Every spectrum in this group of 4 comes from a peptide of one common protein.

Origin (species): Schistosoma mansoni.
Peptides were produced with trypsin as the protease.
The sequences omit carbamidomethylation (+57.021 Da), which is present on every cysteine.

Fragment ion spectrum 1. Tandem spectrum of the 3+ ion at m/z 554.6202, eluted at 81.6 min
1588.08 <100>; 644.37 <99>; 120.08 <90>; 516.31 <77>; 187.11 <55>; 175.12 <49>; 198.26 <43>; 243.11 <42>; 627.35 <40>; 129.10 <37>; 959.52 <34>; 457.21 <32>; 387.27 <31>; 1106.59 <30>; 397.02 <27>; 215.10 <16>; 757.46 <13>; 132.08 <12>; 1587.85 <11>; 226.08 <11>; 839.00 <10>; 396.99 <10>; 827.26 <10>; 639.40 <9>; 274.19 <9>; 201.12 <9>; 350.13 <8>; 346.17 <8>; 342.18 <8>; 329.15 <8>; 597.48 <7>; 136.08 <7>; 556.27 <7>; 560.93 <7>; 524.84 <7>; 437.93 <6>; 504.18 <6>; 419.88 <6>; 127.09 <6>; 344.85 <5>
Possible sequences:
  DVNQVFSDIQELVR 0.99
Matched peaks: 120.08 -> immonium F; 175.12 -> y1; 187.11 -> a2; 215.10 -> b2; 243.11 -> int. NQ; 274.19 -> y2; 329.15 -> b3; 342.18 -> int. VNQ; 350.13 -> int. FSD; 387.27 -> y3; 457.21 -> b4; 516.31 -> y4; 556.27 -> b5; 627.35 -> y5-NH3; 644.37 -> y5; 757.46 -> y6; 959.52 -> y8; 1106.59 -> y9

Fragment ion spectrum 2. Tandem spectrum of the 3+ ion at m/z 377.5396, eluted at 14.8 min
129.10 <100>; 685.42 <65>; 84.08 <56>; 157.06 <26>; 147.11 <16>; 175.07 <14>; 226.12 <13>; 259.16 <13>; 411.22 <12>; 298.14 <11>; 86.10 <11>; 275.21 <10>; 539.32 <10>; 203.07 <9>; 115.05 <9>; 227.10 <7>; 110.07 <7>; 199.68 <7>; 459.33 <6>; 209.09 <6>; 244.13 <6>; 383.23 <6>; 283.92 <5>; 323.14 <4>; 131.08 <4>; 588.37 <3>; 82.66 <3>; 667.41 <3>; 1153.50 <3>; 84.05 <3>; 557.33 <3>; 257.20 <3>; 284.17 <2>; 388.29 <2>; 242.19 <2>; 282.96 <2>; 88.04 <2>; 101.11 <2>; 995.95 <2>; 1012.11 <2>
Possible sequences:
  SDDKPEALKK 0.99
Matched peaks: 84.05 -> immonium E-H2O; 84.08 -> immonium K-NH3; 86.10 -> immonium L/I; 88.04 -> immonium D; 101.11 -> immonium K; 129.10 -> y1-H2O; 147.11 -> y1; 175.07 -> a2; 203.07 -> b2; 257.20 -> y2-H2O; 275.21 -> y2; 298.14 -> int. PEA; 388.29 -> y3; 411.22 -> int. PEAL; 459.33 -> y4; 539.32 -> int. PEALK; 588.37 -> y5; 667.41 -> y6-H2O; 685.42 -> y6

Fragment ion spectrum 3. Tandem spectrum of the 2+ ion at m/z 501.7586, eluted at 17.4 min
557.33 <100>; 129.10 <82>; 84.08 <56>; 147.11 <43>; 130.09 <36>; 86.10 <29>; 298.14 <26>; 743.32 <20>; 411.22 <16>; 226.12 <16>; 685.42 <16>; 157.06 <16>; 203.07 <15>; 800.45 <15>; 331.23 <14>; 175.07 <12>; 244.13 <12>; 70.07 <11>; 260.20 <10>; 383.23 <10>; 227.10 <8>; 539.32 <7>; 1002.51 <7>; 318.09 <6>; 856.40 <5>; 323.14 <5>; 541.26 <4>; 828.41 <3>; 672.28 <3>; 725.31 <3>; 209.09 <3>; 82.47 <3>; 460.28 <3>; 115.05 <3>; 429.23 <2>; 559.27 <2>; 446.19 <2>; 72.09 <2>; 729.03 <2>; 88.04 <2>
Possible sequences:
  SDDKPEALK 0.99
Matched peaks: 70.07 -> immonium P; 84.08 -> immonium K-NH3; 86.10 -> immonium L/I; 88.04 -> immonium D; 129.10 -> y1-H2O; 130.09 -> y1-NH3; 147.11 -> y1; 175.07 -> a2; 203.07 -> b2; 209.09 -> int. PE-H2O; 227.10 -> int. PE; 244.13 -> int. DK; 260.20 -> y2; 298.14 -> int. PEA; 318.09 -> b3; 331.23 -> y3; 411.22 -> int. PEAL; 446.19 -> b4; 460.28 -> y4; 539.32 -> y5-H2O; 557.33 -> y5; 672.28 -> b6; 685.42 -> y6; 725.31 -> b7-H2O; 743.32 -> b7; 800.45 -> y7; 828.41 -> a8; 856.40 -> b8; 1002.51 -> p

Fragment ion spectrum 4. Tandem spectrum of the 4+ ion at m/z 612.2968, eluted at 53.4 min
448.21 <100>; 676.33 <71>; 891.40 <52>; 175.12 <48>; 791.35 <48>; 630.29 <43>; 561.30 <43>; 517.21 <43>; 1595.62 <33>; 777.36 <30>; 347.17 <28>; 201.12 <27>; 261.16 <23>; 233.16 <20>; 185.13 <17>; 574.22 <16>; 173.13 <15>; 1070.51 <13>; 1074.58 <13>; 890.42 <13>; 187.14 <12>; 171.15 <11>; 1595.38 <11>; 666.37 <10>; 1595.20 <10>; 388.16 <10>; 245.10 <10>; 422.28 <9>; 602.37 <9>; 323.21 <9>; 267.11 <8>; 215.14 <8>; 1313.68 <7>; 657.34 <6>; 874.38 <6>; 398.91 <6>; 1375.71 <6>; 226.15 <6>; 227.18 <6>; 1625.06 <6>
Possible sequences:
  SYHELFNPPKVPM(ox)VDDITGDR 0.99
Matched peaks: 175.12 -> y1; 187.14 -> int. IT-CO; 215.14 -> int. IT; 226.15 -> int. PK; 233.16 -> int. LF-CO; 245.10 -> int. PM(ox); 261.16 -> int. LF; 267.11 -> int. HE; 323.21 -> int. PPK; 347.17 -> y3; 388.16 -> b3; 422.28 -> int. PPKV; 448.21 -> y4; 517.21 -> b4; 561.30 -> y5; 574.22 -> int. PM(ox)VDD; 630.29 -> b5; 676.33 -> y6; 777.36 -> b6; 791.35 -> y7; 874.38 -> b7-NH3; 890.42 -> y8; 891.40 -> b7; 1070.51 -> b19-NH3++

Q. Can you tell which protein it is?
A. Adenylate kinase 2 (Smp_061940, A0A3Q0KGQ7).

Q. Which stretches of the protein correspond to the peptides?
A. SYHELFNPPKVPMVDDITGDR (155-175), SDDKPEALK (180-188), SDDKPEALKK (180-189), DVNQVFSDIQELVR (219-232).

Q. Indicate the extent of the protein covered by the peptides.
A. 19% coverage, from 45 of 239 residues.